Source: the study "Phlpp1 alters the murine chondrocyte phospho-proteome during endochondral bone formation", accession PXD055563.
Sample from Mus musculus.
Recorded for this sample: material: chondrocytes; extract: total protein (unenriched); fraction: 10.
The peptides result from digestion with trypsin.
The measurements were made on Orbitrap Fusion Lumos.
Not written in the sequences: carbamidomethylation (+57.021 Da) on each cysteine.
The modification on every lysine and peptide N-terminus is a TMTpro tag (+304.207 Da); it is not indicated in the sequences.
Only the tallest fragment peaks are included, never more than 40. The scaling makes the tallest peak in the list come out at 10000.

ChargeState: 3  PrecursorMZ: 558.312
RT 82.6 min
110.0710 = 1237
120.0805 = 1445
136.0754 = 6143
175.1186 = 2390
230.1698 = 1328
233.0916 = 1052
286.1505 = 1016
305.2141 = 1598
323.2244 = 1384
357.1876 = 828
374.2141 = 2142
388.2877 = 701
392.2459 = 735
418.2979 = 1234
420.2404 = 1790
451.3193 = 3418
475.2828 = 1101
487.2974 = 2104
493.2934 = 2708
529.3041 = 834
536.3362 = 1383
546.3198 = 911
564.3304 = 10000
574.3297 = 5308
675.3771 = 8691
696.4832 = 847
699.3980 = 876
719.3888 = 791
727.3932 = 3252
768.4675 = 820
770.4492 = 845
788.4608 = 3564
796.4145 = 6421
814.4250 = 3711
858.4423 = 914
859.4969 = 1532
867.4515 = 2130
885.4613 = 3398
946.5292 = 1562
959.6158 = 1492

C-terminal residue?
Arginine [R].

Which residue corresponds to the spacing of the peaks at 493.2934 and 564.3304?
Gap: 71.0370 | Match: alanine (A) | Residue mass: 71.0371

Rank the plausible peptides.
STAYSALTSIAQR
Conf.: 99%

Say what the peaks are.
ion	m/z
b(3)	564.33
y(6)	675.38
b(5)-H2O	796.41
Imm-Y	136.08
y(5)	574.33
b(5)	814.43
y(7)	788.46
b(6)	885.46
b(4)	727.39
b(2)	493.29
y(1)	175.12
y(3)	374.21
b(6)-H2O	867.45
y(4)	487.30
intact tag	305.21
y(9)	946.53
y(8)	859.50
a(3)	536.34
b(2)-H2O	475.28
y(2)-NH3	286.15
b(3)-H2O	546.32
a(4)	699.40
y(7)-H2O	770.45
y(3)-NH3	357.19
b(1)	392.25

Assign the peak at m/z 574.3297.
The signal at m/z 574.3297 corresponds to y(5), namely the last 5 residues (SIAQR), charge 1+.

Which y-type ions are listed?
y1, y3, y4, y5, y6, y7, y8 and y9.